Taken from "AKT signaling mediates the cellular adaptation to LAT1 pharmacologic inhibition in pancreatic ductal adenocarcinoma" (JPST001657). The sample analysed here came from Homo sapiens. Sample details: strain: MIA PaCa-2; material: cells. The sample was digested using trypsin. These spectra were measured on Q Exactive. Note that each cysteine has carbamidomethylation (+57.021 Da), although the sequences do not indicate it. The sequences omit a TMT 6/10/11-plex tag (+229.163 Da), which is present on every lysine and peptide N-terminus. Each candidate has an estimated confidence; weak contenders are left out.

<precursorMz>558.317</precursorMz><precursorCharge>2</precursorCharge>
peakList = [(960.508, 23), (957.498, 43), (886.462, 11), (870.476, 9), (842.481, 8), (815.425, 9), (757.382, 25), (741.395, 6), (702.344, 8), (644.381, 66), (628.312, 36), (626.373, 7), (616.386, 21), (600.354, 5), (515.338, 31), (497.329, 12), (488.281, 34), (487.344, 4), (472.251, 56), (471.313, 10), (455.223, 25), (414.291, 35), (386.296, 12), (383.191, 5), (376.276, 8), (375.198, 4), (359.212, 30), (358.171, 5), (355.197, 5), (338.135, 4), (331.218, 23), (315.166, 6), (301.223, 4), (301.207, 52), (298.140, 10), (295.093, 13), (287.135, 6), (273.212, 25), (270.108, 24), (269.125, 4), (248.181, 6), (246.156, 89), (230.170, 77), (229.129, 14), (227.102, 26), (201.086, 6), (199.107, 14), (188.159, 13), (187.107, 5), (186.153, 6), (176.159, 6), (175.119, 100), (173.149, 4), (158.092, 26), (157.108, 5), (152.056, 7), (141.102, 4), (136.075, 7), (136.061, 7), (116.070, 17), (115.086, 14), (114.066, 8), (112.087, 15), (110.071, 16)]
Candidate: ALTEPEAR
Certainty: almost certain, 99%
Share of listed intensity explained: 63%
Bonds covered: 7 of 7
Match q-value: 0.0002
Source protein: Serine/threonine-protein kinase PLK1 (PLK1, P53350)
Residues: 147-154
Neutral mass: 1114.619 Da
Residues the ladder does not order: none
Fragment assignments: 112.087 is R-NH3 immonium | 157.108 is y1-H2O+ | 158.092 is y1-NH3+ | 175.119 is y1+ | 199.107 is internal EP-CO | 201.086 is internal EA | 227.102 is internal EP | 229.129 is y2-NH3+ | 230.170 is whole tag | 246.156 is y2+ | 273.212 is a1+ | 298.140 is internal PEA | 301.207 is b1+ | 358.171 is y3-NH3+ | 375.198 is y3+ | 386.296 is a2+ | 414.291 is b2+ | 455.223 is y4-NH3+ | 472.251 is y4+ | 487.344 is a3+ | 497.329 is b3-H2O+ | 515.338 is b3+ | 616.386 is a4+ | 626.373 is b4-H2O+ | 644.381 is b4+ | 702.344 is y6+ | 815.425 is y7+ | 842.481 is a6+ | 870.476 is b6+